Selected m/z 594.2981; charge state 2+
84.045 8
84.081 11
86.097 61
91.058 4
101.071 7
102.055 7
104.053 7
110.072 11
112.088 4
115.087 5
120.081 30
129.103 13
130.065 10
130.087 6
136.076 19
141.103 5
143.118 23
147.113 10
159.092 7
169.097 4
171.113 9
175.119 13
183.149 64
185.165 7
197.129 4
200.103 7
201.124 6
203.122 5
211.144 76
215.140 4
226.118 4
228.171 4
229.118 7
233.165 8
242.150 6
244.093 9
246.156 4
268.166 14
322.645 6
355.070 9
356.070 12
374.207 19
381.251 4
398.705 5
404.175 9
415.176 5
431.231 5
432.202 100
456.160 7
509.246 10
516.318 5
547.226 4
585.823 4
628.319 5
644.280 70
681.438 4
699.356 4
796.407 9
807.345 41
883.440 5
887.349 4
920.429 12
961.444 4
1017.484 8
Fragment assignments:
y1 175.119
y3 432.202
y4 547.226
y5 644.280
y5 2+ 322.645
y6 807.345
y6 2+ 404.175
y7 920.429
y8 1017.484
y8 2+ 509.246
b2 171.113
b3 268.166
b4 381.251
y3-NH3 415.176
a2 143.118
internal LP-CO 183.149
internal LP 211.144
internal PLY 374.207
Imm-L/I 86.097
Imm-R-NH3 112.088
Imm-Y 136.076
First choice: GLPLYPDPC[Carbamidomethyl]R
ID confidence: 0.99
Molecular formula: C53H82N14O15S
Calculated mass: 1186.5805 Da
Mass error: +1.0 ppm
Explained intensity: 66%
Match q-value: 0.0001
Neutral mass: 1186.582 Da
Stretches of unproven order: G1-L2, P8-C9

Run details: The sample originates from Mus musculus. Experimental condition: strain: B16F10; material: cells; genotype: stable expression of TurboID-MFN2; extract: streptavidin pull-down of biotinylated proteins. Peptides were generated by digestion with trypsin. Run on Q Exactive, fragmented with HCD.